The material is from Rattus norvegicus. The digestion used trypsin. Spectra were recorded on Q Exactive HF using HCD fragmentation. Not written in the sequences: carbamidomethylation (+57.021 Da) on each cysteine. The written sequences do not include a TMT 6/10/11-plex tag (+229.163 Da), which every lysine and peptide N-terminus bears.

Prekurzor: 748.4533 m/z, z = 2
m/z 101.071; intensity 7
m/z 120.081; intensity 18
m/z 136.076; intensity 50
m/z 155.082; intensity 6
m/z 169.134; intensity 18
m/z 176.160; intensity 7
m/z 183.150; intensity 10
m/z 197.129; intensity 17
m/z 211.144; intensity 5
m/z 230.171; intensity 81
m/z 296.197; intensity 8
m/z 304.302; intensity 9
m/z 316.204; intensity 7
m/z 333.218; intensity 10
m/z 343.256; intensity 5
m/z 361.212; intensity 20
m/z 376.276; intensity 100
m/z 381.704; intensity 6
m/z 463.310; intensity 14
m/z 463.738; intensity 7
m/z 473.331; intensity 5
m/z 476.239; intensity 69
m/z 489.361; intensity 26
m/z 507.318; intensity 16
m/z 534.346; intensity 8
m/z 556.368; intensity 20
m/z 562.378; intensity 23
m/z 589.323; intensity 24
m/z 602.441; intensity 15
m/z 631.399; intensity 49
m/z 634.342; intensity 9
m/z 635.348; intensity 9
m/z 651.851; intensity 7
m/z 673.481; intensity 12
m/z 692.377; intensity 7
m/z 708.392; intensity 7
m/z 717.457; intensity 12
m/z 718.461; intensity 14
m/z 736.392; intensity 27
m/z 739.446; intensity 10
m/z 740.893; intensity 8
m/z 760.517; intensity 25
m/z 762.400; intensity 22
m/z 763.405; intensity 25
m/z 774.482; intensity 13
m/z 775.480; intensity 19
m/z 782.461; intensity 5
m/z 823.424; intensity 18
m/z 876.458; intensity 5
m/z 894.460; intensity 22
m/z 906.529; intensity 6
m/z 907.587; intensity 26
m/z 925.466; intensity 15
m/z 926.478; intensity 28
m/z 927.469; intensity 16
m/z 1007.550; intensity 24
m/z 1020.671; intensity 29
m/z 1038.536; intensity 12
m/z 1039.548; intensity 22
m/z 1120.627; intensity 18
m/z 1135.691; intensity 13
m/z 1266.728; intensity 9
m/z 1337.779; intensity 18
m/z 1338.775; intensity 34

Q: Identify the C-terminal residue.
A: Residue: lysine (K).

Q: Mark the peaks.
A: 376.28 [y1 +K]; 489.36 [y2 +I]; 602.44 [y3 +L]; 673.48 [y4 +A]; 760.52 [y5 +S]; 907.59 [y6 +F]; 1020.67 [y7 +L]; 1135.69 [y8 +D]; 361.21 [b1 +M]; 476.24 [b2 +D]; 589.32 [b3 +L]; 736.39 [b4 +F]; 823.42 [b5 +S]; 894.46 [b6 +A]; 1007.55 [b7 +L]; 1120.63 [b8 +I]; 876.46 [b6-H2O]; 333.22 [a1]; 708.39 [a4]; 739.45 [precursor-H2O²⁺]; 120.08 [immonium F]; 230.17 [intact tag]

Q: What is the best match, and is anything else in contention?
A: MDLFSALIK (99%)

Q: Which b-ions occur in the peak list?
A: b1, b2, b3, b4, b5, b6, b7 and b8.

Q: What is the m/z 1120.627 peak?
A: The ion at m/z 1120.627 is b8, corresponding to the first 8 residues (MDLFSALI), charge 1+.

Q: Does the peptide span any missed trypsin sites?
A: It has none.